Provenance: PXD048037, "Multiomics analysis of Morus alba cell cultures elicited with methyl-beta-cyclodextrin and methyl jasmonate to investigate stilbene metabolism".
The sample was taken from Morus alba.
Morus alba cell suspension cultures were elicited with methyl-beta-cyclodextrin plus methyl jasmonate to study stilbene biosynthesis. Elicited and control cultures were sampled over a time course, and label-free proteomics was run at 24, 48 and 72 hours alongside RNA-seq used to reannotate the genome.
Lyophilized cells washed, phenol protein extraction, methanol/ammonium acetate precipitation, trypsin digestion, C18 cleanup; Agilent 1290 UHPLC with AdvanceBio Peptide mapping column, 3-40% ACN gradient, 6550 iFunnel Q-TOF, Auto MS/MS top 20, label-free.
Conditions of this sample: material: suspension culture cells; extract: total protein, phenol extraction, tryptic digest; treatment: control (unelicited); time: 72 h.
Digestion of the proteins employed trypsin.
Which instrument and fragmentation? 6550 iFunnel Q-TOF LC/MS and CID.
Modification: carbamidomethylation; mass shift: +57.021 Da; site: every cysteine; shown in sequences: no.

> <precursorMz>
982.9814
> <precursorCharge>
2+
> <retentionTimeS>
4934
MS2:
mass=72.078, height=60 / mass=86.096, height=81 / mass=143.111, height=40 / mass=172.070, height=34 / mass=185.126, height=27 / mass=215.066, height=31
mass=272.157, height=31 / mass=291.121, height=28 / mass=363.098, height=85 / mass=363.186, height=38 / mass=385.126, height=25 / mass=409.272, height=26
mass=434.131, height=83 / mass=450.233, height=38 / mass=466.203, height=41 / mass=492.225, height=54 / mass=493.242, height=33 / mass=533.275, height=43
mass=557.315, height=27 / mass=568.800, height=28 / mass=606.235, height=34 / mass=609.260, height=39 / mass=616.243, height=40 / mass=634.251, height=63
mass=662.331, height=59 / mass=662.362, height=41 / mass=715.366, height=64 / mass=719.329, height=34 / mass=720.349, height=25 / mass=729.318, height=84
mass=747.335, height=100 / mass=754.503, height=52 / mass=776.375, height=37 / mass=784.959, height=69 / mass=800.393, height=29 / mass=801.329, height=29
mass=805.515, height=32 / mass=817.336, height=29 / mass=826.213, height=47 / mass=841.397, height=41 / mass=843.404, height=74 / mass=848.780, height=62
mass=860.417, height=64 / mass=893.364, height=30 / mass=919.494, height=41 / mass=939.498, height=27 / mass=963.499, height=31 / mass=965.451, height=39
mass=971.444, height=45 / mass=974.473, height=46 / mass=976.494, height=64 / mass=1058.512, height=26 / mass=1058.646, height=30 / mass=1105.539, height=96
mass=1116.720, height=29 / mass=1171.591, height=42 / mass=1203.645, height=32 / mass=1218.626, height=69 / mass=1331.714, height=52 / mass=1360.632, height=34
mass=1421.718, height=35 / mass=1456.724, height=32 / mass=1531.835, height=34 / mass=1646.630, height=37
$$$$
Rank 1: SCDASLLLESLNGIESEK
Match confidence: 0.99
Close rivals: nothing close
Mods: only the fixed ones
Theoretical neutral mass: 1963.9408 Da
Error: +3.8 ppm
Share of listed intensity explained: 45%
Backbone bonds with an ion: 11 of 17
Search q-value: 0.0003
Source protein: Peroxidase (L484_024421, W9SLL6)
Residues: 77-94
Order not shown by the fragments: S1-D3, S5-L6, S10-L11, S16-K18
What each peak is: 363.186 is y3; 492.225 is y4; 662.331 is y6; 776.375 is y7; 976.494 is y9; 1105.539 is y10; 1218.626 is y11; 1331.714 is y12; 1531.835 is y14; 363.098 is b3; 434.131 is b4; 634.251 is b6; 747.335 is b7; 860.417 is b8; 1360.632 is b13; 616.243 is b6-H2O; 729.318 is b7-H2O; 971.444 is b9-H2O; 1456.724 is b14-NH3; 974.473 is p-NH3^2; 172.070 is int. NG; 86.096 is Imm-L/I